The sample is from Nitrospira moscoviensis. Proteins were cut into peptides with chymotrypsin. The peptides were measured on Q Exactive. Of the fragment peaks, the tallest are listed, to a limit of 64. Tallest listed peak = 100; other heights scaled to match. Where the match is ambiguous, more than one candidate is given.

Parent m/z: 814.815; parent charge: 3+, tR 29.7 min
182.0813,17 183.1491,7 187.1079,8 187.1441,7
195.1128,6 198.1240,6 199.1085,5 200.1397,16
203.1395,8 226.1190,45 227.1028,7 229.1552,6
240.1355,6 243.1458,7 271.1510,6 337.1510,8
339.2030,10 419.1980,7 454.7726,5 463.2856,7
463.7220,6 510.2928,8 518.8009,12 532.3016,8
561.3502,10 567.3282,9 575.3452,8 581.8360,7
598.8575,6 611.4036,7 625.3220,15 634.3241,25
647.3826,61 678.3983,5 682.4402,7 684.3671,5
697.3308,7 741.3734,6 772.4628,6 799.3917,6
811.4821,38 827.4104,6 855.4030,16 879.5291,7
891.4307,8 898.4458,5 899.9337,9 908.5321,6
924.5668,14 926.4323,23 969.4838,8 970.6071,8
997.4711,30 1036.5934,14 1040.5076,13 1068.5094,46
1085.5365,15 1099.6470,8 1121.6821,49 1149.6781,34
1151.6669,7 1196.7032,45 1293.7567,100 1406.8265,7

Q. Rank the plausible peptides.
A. NRVKLAEPQLPPEVVRQGISVL
Confidence in the match: confident

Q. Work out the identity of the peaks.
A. 187.1079 internal SV, 195.1128 internal PP, 198.1240 internal PQ-CO, 199.1085 internal EP-CO, 226.1190 internal PQ, 227.1028 internal EP, 271.1510 b2, 339.2030 internal PQL, 454.7726 b8^2, 510.2928 b9-NH3^2, 518.8009 b9^2, 575.3452 b10^2, 598.8575 y11^2, 611.4036 b5, 647.3826 y12^2, 678.3983 internal PPEVVR, 682.4402 b6, 772.4628 y7, 811.4821 b7, 908.5321 b8, 970.6071 y9, 1036.5934 b9, 1099.6470 y10, 1121.6821 a10, 1149.6781 b10, 1196.7032 y11, 1293.7567 y12, 1406.8265 y13

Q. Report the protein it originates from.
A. Multidrug efflux system protein (NITMOv2_0025, A0A0K2G6J6), residues 110 to 131.

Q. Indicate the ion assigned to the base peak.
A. m/z: 1293.7567 | Ion: y12 | Description: the last 12 residues (PPEVVRQGISVL), charge 1+

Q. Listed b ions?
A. b2, b5, b6, b7, b8, b9 and b10.

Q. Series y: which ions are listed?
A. y7, y9, y10, y11, y12 and y13.